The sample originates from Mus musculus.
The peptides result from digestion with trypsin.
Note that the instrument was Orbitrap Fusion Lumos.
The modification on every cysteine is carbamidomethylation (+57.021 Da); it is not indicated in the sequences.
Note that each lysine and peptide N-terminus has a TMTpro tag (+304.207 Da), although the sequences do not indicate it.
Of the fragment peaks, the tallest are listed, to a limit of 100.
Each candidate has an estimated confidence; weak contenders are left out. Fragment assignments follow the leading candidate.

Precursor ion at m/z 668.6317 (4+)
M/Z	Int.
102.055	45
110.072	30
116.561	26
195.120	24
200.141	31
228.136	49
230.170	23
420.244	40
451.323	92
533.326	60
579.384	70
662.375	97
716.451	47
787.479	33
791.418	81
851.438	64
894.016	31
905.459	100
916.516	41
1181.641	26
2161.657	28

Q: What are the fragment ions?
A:
- 451.32: y1 +K
- 579.38: y2 +Q
- 716.45: y3 +H
- 787.48: y4 +A
- 916.52: y5 +E
- 420.24: b1 +D
- 533.33: b2 +L
- 662.38: b3 +E
- 791.42: b4 +E
- 905.46: b5 +N
- 200.14: internal NL-CO
- 228.14: internal NL
- 102.06: E immonium
- 110.07: H immonium

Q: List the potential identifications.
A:
#1 DLEENLNIAINVIEAHQK, probability 0.99

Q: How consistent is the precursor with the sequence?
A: Expected m/z 668.6282; deviation +5.2 ppm.

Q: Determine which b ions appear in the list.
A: b1, b2, b3, b4 and b5.

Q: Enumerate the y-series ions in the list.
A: y1, y2, y3, y4 and y5.